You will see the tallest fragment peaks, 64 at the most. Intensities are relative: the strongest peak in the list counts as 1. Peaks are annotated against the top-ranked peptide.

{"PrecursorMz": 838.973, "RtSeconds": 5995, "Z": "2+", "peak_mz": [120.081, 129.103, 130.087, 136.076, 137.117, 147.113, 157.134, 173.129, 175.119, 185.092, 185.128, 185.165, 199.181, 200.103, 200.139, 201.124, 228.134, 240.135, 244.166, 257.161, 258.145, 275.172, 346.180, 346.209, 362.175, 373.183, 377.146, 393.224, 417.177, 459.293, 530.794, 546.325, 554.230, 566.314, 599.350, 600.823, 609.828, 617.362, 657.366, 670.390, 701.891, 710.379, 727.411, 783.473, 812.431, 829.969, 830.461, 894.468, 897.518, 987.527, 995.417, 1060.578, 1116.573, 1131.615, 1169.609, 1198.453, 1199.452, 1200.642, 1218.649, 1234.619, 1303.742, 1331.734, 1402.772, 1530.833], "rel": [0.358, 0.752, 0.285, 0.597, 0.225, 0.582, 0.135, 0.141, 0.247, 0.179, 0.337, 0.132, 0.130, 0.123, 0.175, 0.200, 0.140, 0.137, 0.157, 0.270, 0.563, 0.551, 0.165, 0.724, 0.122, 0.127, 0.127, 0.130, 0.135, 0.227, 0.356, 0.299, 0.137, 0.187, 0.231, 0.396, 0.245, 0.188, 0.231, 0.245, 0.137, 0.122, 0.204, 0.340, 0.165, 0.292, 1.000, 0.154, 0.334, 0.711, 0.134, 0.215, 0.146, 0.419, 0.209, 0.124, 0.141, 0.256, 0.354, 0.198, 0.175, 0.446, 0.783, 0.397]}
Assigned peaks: 147.113 = y1; 275.172 = y2; 346.209 = y3; 459.293 = y4; 546.325 = y5; 617.362 = y6; 894.468 = y8; 373.183 = b3; 599.350 = b5; 670.390 = b6; 783.473 = b7; 897.518 = b8; 1060.578 = b9; 530.794 = b9(2+); 1131.615 = b10; 566.314 = b10(2+); 1218.649 = b11; 609.828 = b11(2+); 1331.734 = b12; 1402.772 = b13; 701.891 = b13(2+); 1530.833 = b14; 129.103 = y1-H2O; 130.087 = y1-NH3; 257.161 = y2-H2O; 258.145 = y2-NH3; 1200.642 = b11-H2O; 600.823 = b11-H2O(2+); 657.366 = b12-H2O(2+); 1303.742 = a12; 829.969 = precursor-H2O(2+); 830.461 = precursor-NH3(2+); 157.134 = internal LA-CO; 173.129 = internal SL-CO; 185.128 = internal LA; 200.103 = internal AQ; 200.139 = internal LN-CO; 201.124 = internal SL; 228.134 = internal LN; 136.076 = imm. Y
Peptide candidates:
- RSELLALNYASLAQK	very high
Modified residues: none; Molecular formula: C74H125N21O23; Stretches of unproven order: R1-E3

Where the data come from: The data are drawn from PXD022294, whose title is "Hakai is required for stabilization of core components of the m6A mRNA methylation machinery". organism=Drosophila melanogaster. Experimental condition: strain: S2R+; material: cells; silac mix: Hakai knockdown (heavy) vs lacZ control knockdown (light), forward. Proteolytic enzyme: trypsin. Data were collected with HCD fragmentation on Q Exactive Plus.